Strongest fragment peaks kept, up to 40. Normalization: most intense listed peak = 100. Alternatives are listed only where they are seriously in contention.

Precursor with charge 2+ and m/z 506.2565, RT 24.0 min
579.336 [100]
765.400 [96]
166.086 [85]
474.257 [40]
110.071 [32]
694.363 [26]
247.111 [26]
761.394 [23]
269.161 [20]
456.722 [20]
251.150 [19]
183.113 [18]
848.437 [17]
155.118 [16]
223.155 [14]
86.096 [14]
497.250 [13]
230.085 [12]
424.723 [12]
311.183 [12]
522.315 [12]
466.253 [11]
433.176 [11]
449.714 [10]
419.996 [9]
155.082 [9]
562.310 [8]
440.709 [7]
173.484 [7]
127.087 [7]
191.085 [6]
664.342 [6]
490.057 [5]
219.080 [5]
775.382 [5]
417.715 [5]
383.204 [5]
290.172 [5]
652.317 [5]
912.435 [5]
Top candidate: VM[Oxidation]ADGPRHL (confident)
Chemical formula: C42H70N14O13S
Error: +1.7 ppm
Matched intensity: 72%
Order not shown by the fragments: P6-R7
Explained peaks: 579.336 y(5), 765.400 y(7), 474.257 precursor-CH4SO(2+), 110.071 immonium H, 694.363 y(6), 247.111 b(2), 269.161 y(2), 456.722 y(8)(2+), 251.150 y(2)-H2O, 183.113 b(2)-CH4SO, 848.437 y(8)-CH4SO, 86.096 immonium L/I, 497.250 precursor-H2O(2+), 424.723 y(8)-CH4SO(2+), 311.183 int GPR, 522.315 y(4), 433.176 b(4), 155.082 int GP, 562.310 y(5)-NH3, 440.709 b(8)(2+), 127.087 int GP-CO, 191.085 int M[Oxidation]A-CO, 219.080 int M[Oxidation]A, 383.204 y(7)(2+), 290.172 y(5)(2+), 912.435 y(8)

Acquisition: In terms of species, the sample is from Homo sapiens. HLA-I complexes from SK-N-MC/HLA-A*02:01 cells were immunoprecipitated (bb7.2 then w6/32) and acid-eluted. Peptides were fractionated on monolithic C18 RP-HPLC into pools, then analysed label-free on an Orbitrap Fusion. Experimental condition: run type: fraction series; strain: SK-N-MC expressing HLA-A*02:01; material: cells; health: Ewing sarcoma; treatment: interferon gamma; dose: 100 IU/mL; time: 24 h; extract: HLA class I peptides (bb7.2 immunoprecipitation); fraction: 2. The analysis was done without digesting the sample with a protease. The instrument in this experiment was Orbitrap Fusion; ions were fragmented by HCD.